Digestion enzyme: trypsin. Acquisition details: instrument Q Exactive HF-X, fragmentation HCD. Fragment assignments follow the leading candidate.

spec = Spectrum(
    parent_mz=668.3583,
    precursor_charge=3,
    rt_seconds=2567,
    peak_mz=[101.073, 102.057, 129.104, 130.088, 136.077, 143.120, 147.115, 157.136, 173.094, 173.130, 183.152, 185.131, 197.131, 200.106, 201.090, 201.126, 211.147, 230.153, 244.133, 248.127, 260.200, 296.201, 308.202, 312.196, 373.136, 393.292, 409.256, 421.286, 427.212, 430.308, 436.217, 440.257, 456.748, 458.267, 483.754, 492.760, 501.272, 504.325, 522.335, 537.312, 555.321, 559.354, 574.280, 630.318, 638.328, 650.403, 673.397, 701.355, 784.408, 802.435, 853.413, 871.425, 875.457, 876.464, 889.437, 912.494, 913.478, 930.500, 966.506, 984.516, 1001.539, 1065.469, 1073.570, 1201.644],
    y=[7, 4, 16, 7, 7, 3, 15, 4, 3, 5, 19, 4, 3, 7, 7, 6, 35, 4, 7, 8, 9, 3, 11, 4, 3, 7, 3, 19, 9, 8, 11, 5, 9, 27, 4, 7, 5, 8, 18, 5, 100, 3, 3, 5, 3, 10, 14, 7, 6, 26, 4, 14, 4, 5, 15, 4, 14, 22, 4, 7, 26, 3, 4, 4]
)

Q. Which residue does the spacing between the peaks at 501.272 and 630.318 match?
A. Here the gap is 129.046, a match for glutamate (E) with its residue mass of 129.043.

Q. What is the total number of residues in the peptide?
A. 19 residues.

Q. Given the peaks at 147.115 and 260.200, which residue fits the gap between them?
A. Observed difference: 113.085. Matching residue: leucine or isoleucine (L/I). Residue mass: 113.084.

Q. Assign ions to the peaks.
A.
| m/z | ion |
|---|---|
| 147.115 | y1 +K |
| 260.200 | y2 +I |
| 430.308 | y4 +GL |
| 559.354 | y5 +E |
| 673.397 | y6 +N |
| 802.435 | y7 +E |
| 930.500 | y8 +Q |
| 1001.539 | y9 +A |
| 230.153 | b2 +TK |
| 501.272 | b5 +AEA |
| 630.318 | b6 +E |
| 701.355 | b7 +A |
| 889.437 | b9 +TS |
| 1073.570 | b11 +LA |
| 129.104 | y1-H2O |
| 130.088 | y1-NH3 |
| 912.494 | y8-H2O |
| 913.478 | y8-NH3 |
| 456.748 | y8-H2O^2 |
| 871.425 | b9-H2O |
| 436.217 | b9-H2O^2 |
| 984.516 | b10-H2O |
| 492.760 | b10-H2O^2 |
| 101.073 | imm(Q) |
| 102.057 | imm(E) |

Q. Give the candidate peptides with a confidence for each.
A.
1) TKAEAEATSLAQENEGLIK 0.99

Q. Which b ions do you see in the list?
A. b2, b5, b6, b7, b9 and b11.